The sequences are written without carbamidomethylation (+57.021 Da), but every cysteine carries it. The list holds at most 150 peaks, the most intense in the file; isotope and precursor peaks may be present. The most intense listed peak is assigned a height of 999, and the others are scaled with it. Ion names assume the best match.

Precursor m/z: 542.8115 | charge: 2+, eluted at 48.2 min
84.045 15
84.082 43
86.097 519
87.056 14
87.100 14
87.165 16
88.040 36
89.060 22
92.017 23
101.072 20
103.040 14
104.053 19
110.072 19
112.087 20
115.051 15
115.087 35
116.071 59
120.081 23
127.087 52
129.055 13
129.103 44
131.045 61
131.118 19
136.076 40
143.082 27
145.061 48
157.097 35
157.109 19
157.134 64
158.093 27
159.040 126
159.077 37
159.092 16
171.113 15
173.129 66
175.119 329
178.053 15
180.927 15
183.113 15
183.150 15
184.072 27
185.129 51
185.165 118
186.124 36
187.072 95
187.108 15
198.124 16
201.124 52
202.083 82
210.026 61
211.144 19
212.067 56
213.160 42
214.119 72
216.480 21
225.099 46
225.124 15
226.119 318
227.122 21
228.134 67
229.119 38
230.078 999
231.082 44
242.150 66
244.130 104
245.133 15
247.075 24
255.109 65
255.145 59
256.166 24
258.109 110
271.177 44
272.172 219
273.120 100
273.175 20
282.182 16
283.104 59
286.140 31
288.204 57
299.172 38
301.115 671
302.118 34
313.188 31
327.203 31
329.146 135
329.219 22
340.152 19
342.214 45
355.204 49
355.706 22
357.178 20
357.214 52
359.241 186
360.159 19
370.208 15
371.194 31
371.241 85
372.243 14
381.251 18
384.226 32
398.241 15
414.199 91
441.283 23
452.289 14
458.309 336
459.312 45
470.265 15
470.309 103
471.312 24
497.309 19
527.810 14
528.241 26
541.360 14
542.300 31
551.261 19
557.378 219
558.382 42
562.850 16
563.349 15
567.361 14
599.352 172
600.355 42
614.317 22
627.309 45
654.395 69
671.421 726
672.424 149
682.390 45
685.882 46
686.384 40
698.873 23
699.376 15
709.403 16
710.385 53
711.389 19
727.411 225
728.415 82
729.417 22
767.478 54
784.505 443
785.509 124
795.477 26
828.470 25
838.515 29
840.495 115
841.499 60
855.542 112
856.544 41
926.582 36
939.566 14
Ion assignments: 175.119: y1 +R | 288.204: y2 +I | 359.241: y3 +A | 458.309: y4 +V | 557.378: y5 +V | 671.421: y6 +N | 784.505: y7 +L | 855.542: y8 +A | 926.582: y9 +A | 159.040: b1 +(carb)-D | 230.078: b2 +A | 301.115: b3 +A | 414.199: b4 +L | 528.241: b5 +N | 627.309: b6 +V | 157.109: y1-H2O | 158.093: y1-NH3 | 271.177: y2-NH3 | 342.214: y3-NH3 | 441.283: y4-NH3 | 654.395: y6-NH3 | 767.478: y7-NH3 | 838.515: y8-NH3 | 212.067: b2-H2O | 283.104: b3-H2O | 131.045: a1 | 202.083: a2 | 273.120: a3 | 115.087: int. AA-CO | 143.082: int. AA | 157.134: int. AL-CO | 171.113: int. VA | 185.129: int. AL | 186.124: int. NV-CO | 214.119: int. NV | 228.134: int. LN | 256.166: int. AAL | 299.172: int. ALN | 313.188: int. NVV | 327.203: int. LNV | 370.208: int. AALN | 384.226: int. NVVA | 398.241: int. ALNV | 86.097: immonium L/I | 87.056: immonium N | 88.040: immonium D | 112.087: immonium R-NH3 | 87.100: immonium L/I iso1 | 231.082: b2 iso1 | 302.118: b3 iso1 | 459.312: y4 iso1 | 558.382: y5 iso1 | 672.424: y6 iso1 | 785.509: y7 iso1 | 856.544: y8 iso1
Matches:
  (carb)-DAALNVVAIR, 0.90
Modifications: carbamylation on the N-terminus | Molecular formula: C46H81N15O15 | Theoretical neutral mass: 1083.6037 Da | Matched intensity: 62% | Bonds covered: 9 of 9 | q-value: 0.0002 | From protein: CRISPR-associated protein Csb1 (csb, A0A0S4KVR9) | Protein positions: 232-241 | Species: Candidatus Nitrospira

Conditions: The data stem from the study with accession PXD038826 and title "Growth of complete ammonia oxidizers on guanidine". The sample comes from Candidatus Nitrospira inopinata. Proteomics of the comammox bacterium Nitrospira inopinata grown on guanidine or ammonium as sole substrate. The design compares protein expression between the two substrate treatments, with replicate cultures. Digestion was done with trypsin. Instrument = Q Exactive HF; fragmentation = HCD.